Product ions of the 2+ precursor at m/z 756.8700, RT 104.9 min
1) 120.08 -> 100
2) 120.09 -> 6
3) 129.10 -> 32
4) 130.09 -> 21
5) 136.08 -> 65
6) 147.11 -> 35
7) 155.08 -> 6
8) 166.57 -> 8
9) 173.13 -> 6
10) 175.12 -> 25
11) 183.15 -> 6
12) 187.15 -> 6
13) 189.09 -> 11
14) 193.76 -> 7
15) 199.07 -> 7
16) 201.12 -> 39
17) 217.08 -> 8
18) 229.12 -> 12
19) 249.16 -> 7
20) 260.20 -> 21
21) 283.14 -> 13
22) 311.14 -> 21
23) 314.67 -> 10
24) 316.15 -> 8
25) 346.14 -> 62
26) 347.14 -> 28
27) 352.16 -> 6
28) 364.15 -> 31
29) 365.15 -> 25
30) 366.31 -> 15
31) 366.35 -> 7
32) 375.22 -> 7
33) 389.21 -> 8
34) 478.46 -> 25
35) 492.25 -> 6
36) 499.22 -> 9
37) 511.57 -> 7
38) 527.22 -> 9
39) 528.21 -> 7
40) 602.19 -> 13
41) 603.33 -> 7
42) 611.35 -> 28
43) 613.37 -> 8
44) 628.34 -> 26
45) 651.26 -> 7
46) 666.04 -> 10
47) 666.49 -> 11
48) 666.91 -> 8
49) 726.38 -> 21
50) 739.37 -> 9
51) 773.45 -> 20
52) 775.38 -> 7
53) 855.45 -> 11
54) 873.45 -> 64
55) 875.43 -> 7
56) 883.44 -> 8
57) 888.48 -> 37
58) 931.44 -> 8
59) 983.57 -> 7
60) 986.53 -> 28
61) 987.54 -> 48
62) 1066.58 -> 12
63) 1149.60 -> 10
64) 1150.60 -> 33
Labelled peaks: 147.11 is y1, 260.20 is y2, 375.22 is y3, 611.35 is y5, 726.38 is y6, 873.45 is y7, 986.53 is y8, 1149.60 is y9, 217.08 is b2, 364.15 is b3, 527.22 is b4, 129.10 is y1-H2O, 130.09 is y1-NH3, 199.07 is b2-H2O, 346.14 is b3-H2O, 189.09 is a2, 499.22 is a4, 201.12 is int DI-CO, 229.12 is int DI, 283.14 is int FY-CO, 311.14 is int FY, 352.16 is int N[Deamidated]HV, 120.08 is imm(F), 136.08 is imm(Y)
Putative peptide: DTFYIFN[Deamidated]HVDIK
ID confidence: 99%
Calculated mass: 1511.7296 Da | Bonds covered: 9 of 11 | Source protein: Transmembrane 9 superfamily member 2 (TM9SF2, Q99805)

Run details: The sample was sourced from Homo sapiens. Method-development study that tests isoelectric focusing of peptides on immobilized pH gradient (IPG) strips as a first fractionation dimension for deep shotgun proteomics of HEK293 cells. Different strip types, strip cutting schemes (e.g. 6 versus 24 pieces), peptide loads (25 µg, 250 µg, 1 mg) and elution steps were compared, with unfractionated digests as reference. Conditions of this sample: run type: fraction series; strain: HEK293; material: cells; dose: 25 µg peptide; fraction: 01. Proteins were cut into peptides with trypsin. Fragmentation technique: HCD.